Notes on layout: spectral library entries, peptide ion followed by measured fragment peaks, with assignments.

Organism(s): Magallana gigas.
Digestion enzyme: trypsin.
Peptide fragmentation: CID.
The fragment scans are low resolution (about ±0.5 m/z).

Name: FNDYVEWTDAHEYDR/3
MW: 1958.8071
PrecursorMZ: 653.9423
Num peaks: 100
262.2 7 b2
377.2 7 b3
395.7 5
411.2 15
453.3 8 y3 or y7++
461.2 5
495.0 12
503.9 14 y8++
512.3 5
523.3 9
540.3 9 b4
543.4 15
544.3 18
545.3 12
546.4 8
547.4 5
560.9 9
569.7 6
570.6 5
573.1 8
574.3 7
575.4 5
582.4 6 y4
583.3 6
589.3 9
591.3 6
592.3 9
596.9 26 y9++
597.9 5
610.5 6
611.3 6
615.0 5
616.1 6
618.5 8
620.5 10
621.4 7
622.3 6
623.3 7
627.7 7
631.5 5
632.6 6
633.5 5
635.7 15
636.4 29
637.3 20
638.5 13
639.5 13 b5
641.7 10
642.5 28
643.4 13
644.6 48
645.4 25
661.5 9 y10++
662.4 4
684.3 5
711.0 70 y11++
711.9 10
713.5 9
714.4 21
715.4 16
716.4 11
717.5 5
719.5 10 y5
744.4 8
745.6 8
747.5 59
748.2 40
754.9 6
761.4 7
762.4 6
763.5 8
776.7 5
780.6 6
785.4 8
789.6 5
790.5 7
792.2 25
793.0 24
795.4 5
800.5 5
821.4 15
822.5 13
823.4 9
827.5 10
828.6 9
832.5 5
841.1 7
850.0 100 y13++
850.8 20
851.5 5
898.6 6
906.6 24
907.5 22
914.5 9
915.5 16
916.5 9
917.4 5
965.4 6
1078.5 10
1079.5 11
Probability: 99%

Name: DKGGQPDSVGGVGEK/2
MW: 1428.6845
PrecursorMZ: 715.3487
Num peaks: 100
226.1 5 b2-H2O
244.1 3 b2
272.3 3
303.3 2
309.3 2
333.3 8 y3
354.2 2
355.2 2
364.2 5
372.3 3
382.3 6
400.4 2
406.3 3
423.4 2
424.2 3 y9++
434.2 3
441.3 2
451.2 9
452.2 4
468.3 2 b5-H2O
469.2 18 b5-NH3
470.3 4 b5-NH3 iso1
472.6 2
486.2 11 b5
487.3 3 b5 iso1
488.2 2
489.2 5 y5
490.5 2
499.4 2
523.3 2
528.3 3
529.3 5 y6-NH3
540.4 2
544.4 2
545.6 3
546.3 15 y6
547.3 3 y6 iso1
568.4 3
569.5 2
583.4 2 b6
584.3 2
587.3 2
594.4 2
609.6 4
633.4 2
642.5 3
645.4 5 y7
648.9 3
651.2 2
653.4 2
658.0 42 y14++
662.6 5
663.5 6
666.0 3
670.4 3
671.5 5
676.0 6
680.4 4
681.3 3
683.1 2
686.4 2
689.6 3
691.7 2
693.0 5
694.2 3
696.5 3
697.5 25
698.3 31 b7
699.5 5 b7 iso1
701.9 2
702.7 2
706.2 28 precursor-H2O++
707.0 49
732.4 19 y8
733.4 5 y8 iso1
785.3 2 b8
798.4 2
847.5 2 y9
848.5 2
866.4 3 b9-H2O
884.4 7 b9
885.4 3 b9 iso1
926.5 3 y10-H2O
927.6 2 y10-H2O iso1
942.6 2
944.4 100 y10
945.4 42 y10 iso1
946.3 2
1055.5 2 y11-NH3
1072.6 2 y11
1097.5 6 b12
1098.4 3 b12 iso1
1129.5 6 y12
1130.5 3 y12 iso1
1168.5 2 y13-H2O
1169.5 3 y13-NH3
1186.5 26 y13
1187.5 13 y13 iso1
1283.6 5 b14
1284.5 5 b14 iso1
Probability: 99%

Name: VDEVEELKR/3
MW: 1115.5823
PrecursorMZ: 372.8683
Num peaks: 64
147.1 4
169.1 4
173.1 3
187.0 5
208.7 2
215.1 10 b2
229.2 2
235.2 7
249.2 3
260.2 2
264.4 1
265.2 2
277.3 1
278.3 1
283.0 1
293.2 1
301.3 2
310.3 5
315.5 1
324.3 6
328.1 1
337.9 4
344.3 1
345.2 1
351.7 1
354.2 1
355.3 5
356.2 1
357.1 2
358.9 5
360.0 2
360.8 2
363.4 3
364.3 100
366.9 7
387.3 7 y6++
397.0 3
399.4 1
408.4 2
434.9 1
442.7 7
443.3 4
451.9 57 y7++
453.0 7
467.2 2
468.2 1
469.2 9
470.2 2
472.3 1
480.8 2
485.4 4
486.2 1
489.2 3
500.4 5
501.5 2
505.4 1
509.3 85 y8++
510.2 6
531.2 2
545.3 2 y4
573.3 8
581.2 2
599.3 3
647.3 2
Probability: 99%

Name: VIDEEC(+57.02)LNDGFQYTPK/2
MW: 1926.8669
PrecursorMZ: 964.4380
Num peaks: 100
345.3 33 y3
375.4 8
489.3 14
508.3 24 y4
586.3 19 b5
617.4 21
619.4 12 y5-NH3
636.4 39 y5
637.4 16 y5 iso1
746.4 50 b6
747.5 8 b6 iso1
768.7 15
770.4 8
783.4 13 y6
785.8 9
800.7 9
823.6 11
834.5 8
840.4 67 y7
841.5 38 y7 iso1
842.5 30
847.5 52
848.5 12
849.6 11
851.1 79
858.7 24
859.5 45 b7
860.5 18 b7 iso1
877.4 8
900.0 9
902.9 9
909.8 8
914.8 10
915.7 15
933.7 8
934.6 11
936.6 12
937.6 25
938.6 30
939.5 15
942.5 10
946.8 31
947.6 50
948.6 11
955.5 89
956.5 25
973.5 8 b8
1047.8 11
1061.5 30
1062.5 12
1063.4 9
1064.5 8
1065.5 9
1069.5 100 y9
1070.5 67 y9 iso1
1071.6 19
1073.1 30
1082.6 11
1088.4 33 b9
1089.5 22 b9 iso1
1090.6 9
1145.6 8 b10
1165.7 9
1171.0 8
1182.6 34 y10
1183.6 22 y10 iso1
1189.6 21
1198.6 8
1275.6 12 b11-NH3
1276.5 8 b11-NH3 iso1
1292.5 15 b11
1293.7 11 b11 iso1
1303.7 37
1304.7 11
1312.8 8
1342.6 57 y11
1343.6 42 y11 iso1
1344.7 17
1416.6 10
1420.5 16 b12
1421.5 14 b12 iso1
1422.6 9
1471.7 12 y12
1472.6 19
1473.6 8
1565.7 8 b13-H2O
1566.7 14 b13-NH3
1567.7 10 b13-NH3 iso1
1583.6 47 b13
1584.7 36 b13 iso1
1585.7 14
1650.8 9
1666.8 12
1667.8 23 b14-NH3
1668.8 29 b14-NH3 iso1
1684.7 38 b14
1685.8 39 b14 iso1
1686.7 12
1715.7 8 y14
1716.9 8 y14 iso1
Probability: 99%

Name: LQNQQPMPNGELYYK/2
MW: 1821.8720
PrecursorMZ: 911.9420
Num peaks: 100
310.2 4 y2
336.3 2
353.2 3
354.2 4
356.3 2
371.2 5
467.3 3 b4-NH3
473.3 6 y3
474.2 2 y3 iso1
482.3 2
484.3 8 b4
485.3 2 b4 iso1
501.3 4
550.3 2
561.3 2
577.3 2
578.2 8
579.2 3
586.1 4
587.3 2
594.3 4 b5-H2O
595.3 15 b5-NH3
596.2 5 b5-NH3 iso1
612.3 26 b5
613.3 6 b5 iso1
670.5 2
695.3 2
739.3 2
772.4 4 y6
773.4 2 y6 iso1
774.4 2
783.0 5
791.6 19 y13++
792.4 5
806.3 2
822.3 2
823.3 9 b7-NH3
824.3 3 b7-NH3 iso1
840.4 15 b7
841.5 5 b7 iso1
847.0 2
852.4 2
856.1 2
861.1 2
863.6 2
869.8 3
870.7 2
876.4 5
878.3 2
885.1 2
886.2 4
887.4 3
889.6 2
890.8 2
893.6 2
894.6 17
895.5 9
896.7 2
900.4 2
903.4 13
966.5 2
983.4 35 y8
984.4 21 y8 iso1
985.4 5
1034.5 2
1051.5 2 b9
1072.9 2
1114.6 3 y9
1115.5 2 y9 iso1
1135.7 2
1193.7 2
1194.5 3 y10-NH3
1195.6 2 y10-NH3 iso1
1211.5 100 y10
1212.5 70 y10 iso1
1213.5 29
1237.6 2 b11
1238.6 2 b11 iso1
1322.7 8 y11-NH3 or a12
1323.5 5
1324.6 2
1334.7 2
1339.7 6 y11
1340.7 5 y11 iso1
1341.7 3
1350.6 2 b12
1351.7 2 b12 iso1
1450.7 2
1451.8 2
1467.7 2
1468.7 2
1496.7 4 b13-NH3
1497.7 2 b13-NH3 iso1
1513.7 3 b13
1514.7 2 b13 iso1
1581.7 3 y13
1582.8 3 y13 iso1
1583.8 2
1676.8 2 b14
1677.8 2 b14 iso1
Probability: 99%

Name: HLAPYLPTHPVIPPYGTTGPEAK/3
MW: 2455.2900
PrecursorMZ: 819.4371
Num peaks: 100
251.2 8
304.4 11
322.4 6
506.8 3
516.1 9 b9++ or y15-H2O+++
550.5 2
559.5 32 y11++
560.3 6
582.4 2 b5
600.1 5
605.4 4
613.9 16 b11++
614.9 6
616.6 2
645.5 3
647.7 2
656.5 7
661.6 7
662.7 3
670.6 45 b12++
671.6 7
688.1 2
691.5 3
695.4 9 b6
696.5 3 b6 iso1
697.4 3
709.3 4
710.5 2
712.7 4
714.1 12 y14++
715.1 2
758.6 2
767.4 3
770.3 3
773.6 6
774.6 2
778.5 2
780.3 5
781.8 4
782.8 3
784.5 2
787.2 2
793.4 9
794.3 3
801.6 2
808.3 10
810.4 3
811.4 2
835.1 2
873.6 2
876.6 3
881.5 7 y17++
882.2 7
893.6 5 b8
894.6 4
900.5 3
969.6 2
971.1 3
976.5 2
993.8 6
1012.7 2
1018.7 6
1019.7 8 y19++
1020.6 6
1021.6 5
1030.5 11 b9
1031.6 7 b9 iso1
1032.6 4
1044.6 2
1051.0 2
1059.9 2
1065.8 3
1068.3 74 y20++
1069.1 43
1089.6 6
1090.6 3
1094.4 3
1095.3 5
1096.2 3
1098.5 3
1103.9 100 y21++
1104.8 46
1105.7 2
1117.6 51 y11
1118.6 31 y11 iso1
1119.7 7
1120.8 5
1150.6 2
1156.0 2
1160.4 10 y22++
1161.3 9
1230.7 6 y12
1231.7 4 y12 iso1
1339.9 7 b12
1340.9 6 b12 iso1
1341.9 3
1426.8 13 y14
1427.9 12 y14 iso1
1428.7 3
1429.7 2
Probability: 99%